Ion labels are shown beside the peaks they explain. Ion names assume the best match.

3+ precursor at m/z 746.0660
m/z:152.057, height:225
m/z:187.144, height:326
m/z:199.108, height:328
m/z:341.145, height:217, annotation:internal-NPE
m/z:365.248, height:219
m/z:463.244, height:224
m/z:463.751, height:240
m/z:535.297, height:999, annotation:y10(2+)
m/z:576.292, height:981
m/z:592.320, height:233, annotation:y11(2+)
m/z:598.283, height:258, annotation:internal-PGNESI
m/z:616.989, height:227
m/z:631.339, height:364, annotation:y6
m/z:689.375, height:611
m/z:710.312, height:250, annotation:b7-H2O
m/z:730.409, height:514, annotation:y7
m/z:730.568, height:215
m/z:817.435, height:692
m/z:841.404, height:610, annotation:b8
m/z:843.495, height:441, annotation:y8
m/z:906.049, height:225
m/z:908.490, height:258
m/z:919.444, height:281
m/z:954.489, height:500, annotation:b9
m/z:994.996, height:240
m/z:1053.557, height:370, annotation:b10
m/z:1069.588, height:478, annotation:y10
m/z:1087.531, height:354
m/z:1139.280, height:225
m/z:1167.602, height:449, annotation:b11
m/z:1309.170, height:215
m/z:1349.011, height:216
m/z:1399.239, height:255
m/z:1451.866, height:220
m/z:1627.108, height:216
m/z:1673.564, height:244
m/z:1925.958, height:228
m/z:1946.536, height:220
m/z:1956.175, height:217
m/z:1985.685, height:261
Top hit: DKPGNESILVNPEIVEQLGGK
Assignment confidence: 90%
Modifications: none; Precursor mass error: +0.7 ppm; Share of listed intensity explained: 41%; Backbone bonds with an ion: 7 of 20; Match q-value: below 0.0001; Neutral mass: 2235.176 Da; Order not shown by the fragments: D1-I8, P12-E13, E16-K21

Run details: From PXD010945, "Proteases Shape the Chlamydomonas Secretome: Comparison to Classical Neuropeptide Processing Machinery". organism=Chlamydomonas reinhardtii. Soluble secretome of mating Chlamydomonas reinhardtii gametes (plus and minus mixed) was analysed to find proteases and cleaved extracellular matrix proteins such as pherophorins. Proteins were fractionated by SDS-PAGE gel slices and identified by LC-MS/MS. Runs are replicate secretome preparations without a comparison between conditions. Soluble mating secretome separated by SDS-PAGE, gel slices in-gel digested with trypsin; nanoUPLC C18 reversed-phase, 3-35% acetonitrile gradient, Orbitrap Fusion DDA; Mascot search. Conditions of this sample: material: soluble secretome of mating gametes; extract: SDS-PAGE gel slice, tryptic digest. The proteins had been digested by trypsin. Note that the instrument was Orbitrap Fusion.